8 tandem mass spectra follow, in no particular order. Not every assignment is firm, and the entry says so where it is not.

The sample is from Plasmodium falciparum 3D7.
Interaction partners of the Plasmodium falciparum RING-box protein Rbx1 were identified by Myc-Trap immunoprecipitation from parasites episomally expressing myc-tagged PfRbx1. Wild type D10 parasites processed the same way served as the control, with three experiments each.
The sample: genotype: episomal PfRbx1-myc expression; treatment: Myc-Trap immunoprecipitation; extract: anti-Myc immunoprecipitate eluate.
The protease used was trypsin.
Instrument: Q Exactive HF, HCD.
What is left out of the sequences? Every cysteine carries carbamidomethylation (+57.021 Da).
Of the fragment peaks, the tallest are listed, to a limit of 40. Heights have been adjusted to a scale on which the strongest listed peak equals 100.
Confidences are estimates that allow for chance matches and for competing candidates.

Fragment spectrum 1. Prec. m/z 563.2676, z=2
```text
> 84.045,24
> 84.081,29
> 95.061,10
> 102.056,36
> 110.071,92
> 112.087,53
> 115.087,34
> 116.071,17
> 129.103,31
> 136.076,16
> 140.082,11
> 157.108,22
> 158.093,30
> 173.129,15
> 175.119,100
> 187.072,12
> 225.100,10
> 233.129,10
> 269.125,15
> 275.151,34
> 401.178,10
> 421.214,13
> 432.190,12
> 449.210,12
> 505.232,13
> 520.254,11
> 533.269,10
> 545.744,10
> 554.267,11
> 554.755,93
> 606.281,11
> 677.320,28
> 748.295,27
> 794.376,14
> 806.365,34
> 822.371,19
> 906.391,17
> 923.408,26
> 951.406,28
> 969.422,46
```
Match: RYEATSGGER, 0.99
Monoisotopic mass: 1124.5210 Da
Cleavages seen: 7 of 9
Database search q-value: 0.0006
Ions assigned: 175.119 y1, 554.755 parent-NH3++, 112.087 R-NH3 immonium, 969.422 y9, 102.056 E immonium, 806.365 y8, 158.093 y1-NH3, 677.320 y7, 951.406 b9, 84.045 E-H2O immonium, 157.108 y1-H2O, 822.371 b8, 136.076 Y immonium, 794.376 a8, 505.232 y5, 421.214 a3, 449.210 b3, 432.190 b3-NH3, 187.072 internal GE, 606.281 y6, 520.254 b4, 554.267 parent-H2O++, 401.178 y4-NH3

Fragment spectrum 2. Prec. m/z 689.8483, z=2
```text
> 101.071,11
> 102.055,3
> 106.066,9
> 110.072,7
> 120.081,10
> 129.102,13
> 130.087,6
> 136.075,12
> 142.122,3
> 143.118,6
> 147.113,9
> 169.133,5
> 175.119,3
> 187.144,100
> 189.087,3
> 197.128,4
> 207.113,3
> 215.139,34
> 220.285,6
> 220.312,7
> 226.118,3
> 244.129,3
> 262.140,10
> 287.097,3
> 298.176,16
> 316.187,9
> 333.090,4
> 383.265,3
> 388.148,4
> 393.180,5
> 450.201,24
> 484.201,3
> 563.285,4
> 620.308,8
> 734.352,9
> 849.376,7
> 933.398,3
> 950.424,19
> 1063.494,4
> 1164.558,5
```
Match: TLTITDNGIGMDK, 0.99
Monoisotopic mass: 1377.6810 Da
Cleavages seen: 11 of 12
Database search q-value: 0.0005
Ions assigned: 187.144 a2, 215.139 b2, 450.201 y4, 950.424 y9, 298.176 b3-H2O, 129.102 y1-H2O, 262.140 y2, 316.187 b3, 147.113 y1, 734.352 y7, 620.308 y6, 849.376 y8, 130.087 y1-NH3, 1164.558 y11, 393.180 y3, 563.285 y5, 197.128 b2-H2O, 388.148 internal TDNG, 287.097 internal DNG, 244.129 y2-H2O, 933.398 y9-NH3

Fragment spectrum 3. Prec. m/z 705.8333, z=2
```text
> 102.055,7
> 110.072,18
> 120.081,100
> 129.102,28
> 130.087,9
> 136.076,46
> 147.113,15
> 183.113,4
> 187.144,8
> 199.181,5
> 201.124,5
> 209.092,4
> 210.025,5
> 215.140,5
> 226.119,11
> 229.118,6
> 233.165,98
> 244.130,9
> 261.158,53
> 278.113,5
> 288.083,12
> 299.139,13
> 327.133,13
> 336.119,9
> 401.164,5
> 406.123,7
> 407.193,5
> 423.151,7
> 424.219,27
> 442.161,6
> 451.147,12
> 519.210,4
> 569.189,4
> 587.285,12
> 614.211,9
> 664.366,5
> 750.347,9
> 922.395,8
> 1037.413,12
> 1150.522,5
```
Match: IFIDGDYYYNK, 0.99
Monoisotopic mass: 1409.6503 Da
Cleavages seen: 8 of 10
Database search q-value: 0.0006
Ions assigned: 120.081 F immonium, 233.165 a2, 261.158 b2, 136.076 Y immonium, 129.102 y1-H2O, 424.219 y3, 147.113 y1, 327.133 internal YY, 299.139 internal YY-CO, 587.285 y4, 288.083 internal DGD, 451.147 internal DGDY, 1037.413 y8, 244.130 y2-NH3, 130.087 y1-NH3, 750.347 y5, 336.119 internal GDY, 922.395 y7, 229.118 internal ID, 442.161 internal DYY, 401.164 internal IDGD, 1150.522 b9, 201.124 internal ID-CO, 278.113 internal YN, 407.193 y3-NH3, 519.210 y8++

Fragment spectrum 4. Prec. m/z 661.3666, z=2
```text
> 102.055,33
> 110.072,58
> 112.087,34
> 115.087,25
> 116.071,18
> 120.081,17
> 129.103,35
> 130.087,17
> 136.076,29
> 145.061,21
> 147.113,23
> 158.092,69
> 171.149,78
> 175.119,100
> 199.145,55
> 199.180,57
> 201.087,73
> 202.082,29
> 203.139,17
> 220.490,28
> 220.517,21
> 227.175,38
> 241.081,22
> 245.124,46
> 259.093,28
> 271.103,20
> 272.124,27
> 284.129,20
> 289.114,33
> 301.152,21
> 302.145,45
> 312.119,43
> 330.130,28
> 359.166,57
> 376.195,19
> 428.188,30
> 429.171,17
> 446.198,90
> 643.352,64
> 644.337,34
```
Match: LLINQHDNNIK, 0.60; or none of these, 0.40
Ions assigned: 110.072 H immonium, 199.180 a2, 227.175 b2, 129.103 y1-H2O, 147.113 y1, 130.087 y1-NH3

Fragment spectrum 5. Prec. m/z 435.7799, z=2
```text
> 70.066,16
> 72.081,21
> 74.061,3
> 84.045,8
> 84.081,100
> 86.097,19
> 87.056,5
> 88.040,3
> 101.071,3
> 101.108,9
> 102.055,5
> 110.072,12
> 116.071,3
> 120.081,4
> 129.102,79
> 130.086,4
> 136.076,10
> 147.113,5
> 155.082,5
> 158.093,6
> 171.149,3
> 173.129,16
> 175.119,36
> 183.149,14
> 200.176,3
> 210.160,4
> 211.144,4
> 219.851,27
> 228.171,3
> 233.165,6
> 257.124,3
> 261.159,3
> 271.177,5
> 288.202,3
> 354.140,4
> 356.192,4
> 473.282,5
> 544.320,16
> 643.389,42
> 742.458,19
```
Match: KVVANALR, 0.99
Monoisotopic mass: 869.5447 Da
Cleavages seen: 6 of 7
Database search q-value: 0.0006
Ions assigned: 84.081 K-NH3 immonium, 643.389 y6, 175.119 y1, 72.081 V immonium, 86.097 L/I immonium, 742.458 y7, 544.320 y5, 101.108 a1, 158.093 y1-NH3, 473.282 y4, 271.177 y2-NH3, 87.056 N immonium, 356.192 internal VANA, 210.160 b2-H2O, 211.144 b2-NH3, 257.124 internal ANA, 288.202 y2, 200.176 a2, 228.171 b2

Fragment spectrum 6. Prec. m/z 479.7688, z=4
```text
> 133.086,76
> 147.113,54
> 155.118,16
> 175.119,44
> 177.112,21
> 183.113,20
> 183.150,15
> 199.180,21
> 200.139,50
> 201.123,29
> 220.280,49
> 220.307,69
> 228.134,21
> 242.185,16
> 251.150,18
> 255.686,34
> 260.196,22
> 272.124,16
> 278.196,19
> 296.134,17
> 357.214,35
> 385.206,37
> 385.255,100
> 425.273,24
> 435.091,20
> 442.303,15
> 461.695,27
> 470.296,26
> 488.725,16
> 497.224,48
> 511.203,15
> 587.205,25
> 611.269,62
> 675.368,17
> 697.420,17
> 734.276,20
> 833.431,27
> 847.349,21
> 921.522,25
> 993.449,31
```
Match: LKDLINILCGTHMFLK, 0.99
Monoisotopic mass: 1915.0423 Da
Cleavages seen: 9 of 15
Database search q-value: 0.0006
Ions assigned: 147.113 y1, 357.214 b3, 993.449 y8, 833.431 y7, 470.296 b4, 260.196 y2, 697.420 b6, 675.368 y5, 296.134 internal GTH, 242.185 b2, 488.725 y8-NH3++, 442.303 a4

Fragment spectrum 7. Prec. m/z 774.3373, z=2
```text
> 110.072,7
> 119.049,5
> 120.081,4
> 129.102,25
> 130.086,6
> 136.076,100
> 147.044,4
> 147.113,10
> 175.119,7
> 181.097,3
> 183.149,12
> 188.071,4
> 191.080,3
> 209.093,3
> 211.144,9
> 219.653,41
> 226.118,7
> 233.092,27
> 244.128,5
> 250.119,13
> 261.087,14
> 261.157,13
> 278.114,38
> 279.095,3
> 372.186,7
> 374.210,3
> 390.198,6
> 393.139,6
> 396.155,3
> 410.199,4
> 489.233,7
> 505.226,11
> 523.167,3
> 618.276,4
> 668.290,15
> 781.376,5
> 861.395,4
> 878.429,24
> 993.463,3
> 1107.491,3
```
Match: YNYNDPIYDENK, 0.99
Monoisotopic mass: 1546.6576 Da
Cleavages seen: 10 of 11
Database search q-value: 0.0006
Ions assigned: 136.076 Y immonium, 278.114 b2, 129.102 y1-H2O, 878.429 y7, 668.290 y5, 261.087 b2-NH3, 261.157 y2, 250.119 a2, 183.149 internal PI-CO, 505.226 y4, 147.113 y1, 211.144 internal PI, 489.233 internal DPIY, 372.186 y3-H2O, 390.198 y3, 130.086 y1-NH3, 393.139 internal YND, 244.128 y2-NH3, 781.376 y6, 618.276 internal PIYDE, 861.395 y7-NH3, 993.463 y8, 1107.491 y9, 374.210 internal PIY

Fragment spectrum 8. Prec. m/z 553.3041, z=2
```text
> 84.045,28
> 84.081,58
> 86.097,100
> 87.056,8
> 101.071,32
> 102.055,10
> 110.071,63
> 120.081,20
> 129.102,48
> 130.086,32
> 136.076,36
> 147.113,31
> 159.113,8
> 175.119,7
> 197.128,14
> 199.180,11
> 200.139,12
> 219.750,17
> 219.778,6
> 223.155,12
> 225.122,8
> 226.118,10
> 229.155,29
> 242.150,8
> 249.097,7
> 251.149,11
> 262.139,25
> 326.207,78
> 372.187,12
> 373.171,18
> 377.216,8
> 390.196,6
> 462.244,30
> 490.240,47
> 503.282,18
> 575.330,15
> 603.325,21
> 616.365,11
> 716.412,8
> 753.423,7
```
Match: [Gln->pyro-Glu]-QLQHILQDK, 0.99
Monoisotopic mass: 1104.5928 Da
Cleavages seen: 7 of 8
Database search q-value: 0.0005
Ions assigned: 86.097 L/I immonium, 110.071 H immonium, 84.081 K-NH3 immonium, 129.102 y1-H2O, 490.240 b4, 101.071 Q immonium, 130.086 y1-NH3, 147.113 y1, 462.244 a4, 84.045 a1, 262.139 y2, 603.325 b5, 503.282 y4, 373.171 y3-NH3, 575.330 a5, 197.128 a2, 372.187 y3-H2O, 223.155 internal HI-CO, 616.365 y5, 251.149 internal HI, 242.150 internal LQ, 225.122 b2, 716.412 b6, 377.216 y6++, 753.423 y6, 390.196 y3